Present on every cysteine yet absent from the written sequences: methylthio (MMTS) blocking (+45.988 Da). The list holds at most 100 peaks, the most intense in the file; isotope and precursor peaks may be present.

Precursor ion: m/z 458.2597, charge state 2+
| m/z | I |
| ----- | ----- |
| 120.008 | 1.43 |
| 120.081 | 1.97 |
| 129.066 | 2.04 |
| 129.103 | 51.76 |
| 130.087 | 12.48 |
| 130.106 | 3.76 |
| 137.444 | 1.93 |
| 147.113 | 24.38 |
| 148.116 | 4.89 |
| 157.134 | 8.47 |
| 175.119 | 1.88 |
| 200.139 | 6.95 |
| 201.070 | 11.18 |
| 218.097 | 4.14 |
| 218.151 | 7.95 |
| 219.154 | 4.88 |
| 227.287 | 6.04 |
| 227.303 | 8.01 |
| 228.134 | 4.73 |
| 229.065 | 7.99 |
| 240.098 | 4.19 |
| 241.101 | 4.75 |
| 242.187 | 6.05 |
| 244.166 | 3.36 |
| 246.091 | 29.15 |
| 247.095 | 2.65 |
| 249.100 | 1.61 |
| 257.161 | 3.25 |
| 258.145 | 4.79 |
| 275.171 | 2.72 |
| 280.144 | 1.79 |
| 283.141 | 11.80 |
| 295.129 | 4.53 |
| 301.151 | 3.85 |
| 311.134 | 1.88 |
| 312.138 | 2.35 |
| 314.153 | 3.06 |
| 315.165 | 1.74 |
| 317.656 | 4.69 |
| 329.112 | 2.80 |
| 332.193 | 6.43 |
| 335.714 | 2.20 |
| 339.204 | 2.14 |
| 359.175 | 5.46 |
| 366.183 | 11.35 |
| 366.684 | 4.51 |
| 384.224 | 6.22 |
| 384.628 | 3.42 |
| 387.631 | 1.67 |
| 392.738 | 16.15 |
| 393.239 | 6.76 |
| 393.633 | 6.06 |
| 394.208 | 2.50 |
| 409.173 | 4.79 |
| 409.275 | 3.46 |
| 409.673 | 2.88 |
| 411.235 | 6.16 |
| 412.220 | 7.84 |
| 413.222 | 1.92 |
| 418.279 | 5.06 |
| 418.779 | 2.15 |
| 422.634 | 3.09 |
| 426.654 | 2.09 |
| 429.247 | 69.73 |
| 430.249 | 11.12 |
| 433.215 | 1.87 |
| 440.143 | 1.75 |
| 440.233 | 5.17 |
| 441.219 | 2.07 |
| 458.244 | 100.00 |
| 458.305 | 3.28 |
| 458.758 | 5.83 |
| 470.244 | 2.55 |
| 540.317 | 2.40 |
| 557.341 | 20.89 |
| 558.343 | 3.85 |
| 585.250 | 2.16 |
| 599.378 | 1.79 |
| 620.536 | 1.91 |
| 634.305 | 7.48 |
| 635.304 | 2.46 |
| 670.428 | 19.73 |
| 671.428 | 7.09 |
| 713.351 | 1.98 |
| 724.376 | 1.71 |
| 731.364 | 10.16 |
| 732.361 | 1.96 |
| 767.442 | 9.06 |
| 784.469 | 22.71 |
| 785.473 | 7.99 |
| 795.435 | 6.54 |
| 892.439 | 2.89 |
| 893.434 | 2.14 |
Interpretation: MNLKPGQK
Conf.: very strong, 99%
Modifications: none
Chemical formula: C39H70N12O11S
Calculated mass: 914.5008 Da
Intensity explained: 57%
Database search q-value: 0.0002
Order taken from the database: none
Ion assignments:
y1-H2O 129.103
y1-NH3 130.087
y1-H2O 13C 130.106
y1 147.113
y1 13C 148.116
internal-NL-CO 200.139
a2 218.097
internal-NL 228.134
b2-NH3 229.065
internal-LK 242.187
b2 246.091
b2 13C 247.095
y2-H2O 257.161
y2-NH3 258.145
y2 275.171
internal-PGQ 283.141
y3-NH3 315.165
y3 332.193
y6++ 335.714
b3 359.175
y7-NH3++ 384.224
y7++ 392.738
y7++ 13C 393.239
y4-H2O 411.235
y4-NH3 412.220
y4-NH3 13C 413.222
y4 429.247
y4 13C 430.249
b4-NH3 470.244
y5-NH3 540.317
y5 557.341
y5 13C 558.343
y6 670.428
y6 13C 671.428
y7-NH3 767.442
y7 784.469
y7 13C 785.473

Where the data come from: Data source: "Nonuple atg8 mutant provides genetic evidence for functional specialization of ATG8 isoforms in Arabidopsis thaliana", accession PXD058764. The sample was prepared from Arabidopsis thaliana. Experimental condition: strain: Col-0; material: seedlings, 7-day-old; extract: streptavidin pull-down of biotinylated proteins, on-bead trypsin digest. For digestion, trypsin was used. The fragmentation method was HCD, and the measurements were made on Orbitrap Exploris 480.